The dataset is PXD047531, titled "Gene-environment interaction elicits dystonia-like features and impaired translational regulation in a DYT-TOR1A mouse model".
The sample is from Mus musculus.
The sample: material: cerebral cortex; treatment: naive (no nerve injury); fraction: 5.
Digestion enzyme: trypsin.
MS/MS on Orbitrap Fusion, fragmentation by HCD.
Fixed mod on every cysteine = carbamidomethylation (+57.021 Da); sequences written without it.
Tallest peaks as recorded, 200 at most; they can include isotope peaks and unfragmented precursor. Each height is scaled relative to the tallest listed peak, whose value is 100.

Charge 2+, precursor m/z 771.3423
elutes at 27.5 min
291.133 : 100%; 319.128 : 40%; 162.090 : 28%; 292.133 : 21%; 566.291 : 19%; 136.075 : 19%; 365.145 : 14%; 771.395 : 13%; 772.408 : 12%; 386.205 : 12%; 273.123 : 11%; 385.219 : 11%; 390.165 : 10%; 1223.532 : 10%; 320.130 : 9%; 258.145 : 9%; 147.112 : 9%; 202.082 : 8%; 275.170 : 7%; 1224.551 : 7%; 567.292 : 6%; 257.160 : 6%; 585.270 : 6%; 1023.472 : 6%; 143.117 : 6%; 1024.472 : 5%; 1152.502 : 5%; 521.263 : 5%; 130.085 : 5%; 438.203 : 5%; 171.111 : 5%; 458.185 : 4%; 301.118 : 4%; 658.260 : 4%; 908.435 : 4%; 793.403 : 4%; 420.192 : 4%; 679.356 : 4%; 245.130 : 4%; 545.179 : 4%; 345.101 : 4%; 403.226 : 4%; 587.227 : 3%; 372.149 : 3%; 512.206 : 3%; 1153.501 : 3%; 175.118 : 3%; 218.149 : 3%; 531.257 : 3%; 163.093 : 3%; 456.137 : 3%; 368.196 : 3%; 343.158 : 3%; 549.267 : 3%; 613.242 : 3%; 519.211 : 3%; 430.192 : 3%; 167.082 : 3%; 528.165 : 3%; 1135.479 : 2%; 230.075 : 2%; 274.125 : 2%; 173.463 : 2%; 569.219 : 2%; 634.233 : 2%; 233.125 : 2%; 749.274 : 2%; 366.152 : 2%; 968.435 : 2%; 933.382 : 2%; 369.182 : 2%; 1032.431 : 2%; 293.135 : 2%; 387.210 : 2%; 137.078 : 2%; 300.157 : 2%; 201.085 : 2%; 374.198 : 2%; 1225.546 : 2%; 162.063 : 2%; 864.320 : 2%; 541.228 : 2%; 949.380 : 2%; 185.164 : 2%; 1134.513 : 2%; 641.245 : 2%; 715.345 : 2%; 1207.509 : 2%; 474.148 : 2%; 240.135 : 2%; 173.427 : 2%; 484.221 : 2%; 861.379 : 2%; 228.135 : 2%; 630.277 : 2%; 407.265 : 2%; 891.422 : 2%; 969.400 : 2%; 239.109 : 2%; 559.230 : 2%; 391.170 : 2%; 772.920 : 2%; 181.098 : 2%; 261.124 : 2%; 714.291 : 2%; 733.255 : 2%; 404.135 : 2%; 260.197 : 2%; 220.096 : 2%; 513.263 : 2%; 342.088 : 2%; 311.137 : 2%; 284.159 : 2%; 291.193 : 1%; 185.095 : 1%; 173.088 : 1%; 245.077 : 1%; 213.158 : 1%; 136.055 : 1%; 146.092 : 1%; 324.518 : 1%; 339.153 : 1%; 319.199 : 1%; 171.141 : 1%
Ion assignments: a2 291.133 | b2 319.128 | a2 13C 292.133 | y4 566.291 | imm(Y) 136.075 | y3-NH3 386.205 | y3-H2O 385.219 | b3 390.165 | y10 1223.532 | b2 13C 320.130 | y2-NH3 258.145 | y1 147.112 | int DN-CO 202.082 | y2 275.170 | y4 13C 567.292 | y2-H2O 257.160 | y8 1023.472 | y8 13C 1024.472 | y9 1152.502 | y1-NH3 130.085 | int DDNI 458.185 | b2-H2O 301.118 | y7 908.435 | y6 793.403 | int DDN 345.101 | y3 403.226 | b3-H2O 372.149 | y9 13C 1153.501 | int DNI 343.158 | y4-NH3 549.267 | b4 519.211 | y9-NH3 1135.479 | int DN 230.075 | b5 634.233 | a2 13C2 293.135 | y3-NH3 13C 387.210 | imm(Y) 13C 137.078 | int AE 201.085 | y9-H2O 1134.513 | int EDDN 474.148 | int NI 228.135 | y7-NH3 891.422 | b3 13C 391.170 | int ED 245.077
Leading candidate: (+26.02)-EYAEDDNIYQQK
Posterior probability: 85%
Lower-ranked matches: none close
Mods: an acetaldehyde adduct on the N-terminus
Calculated mass: 1540.6682 Da
Precursor error: +1.2 ppm
Source protein: Ubiquitin thioesterase OTUB1 (Otub1, Q7TQI3)
Taxon: Mus musculus
Order taken from the database: E1-Y2, N7-I8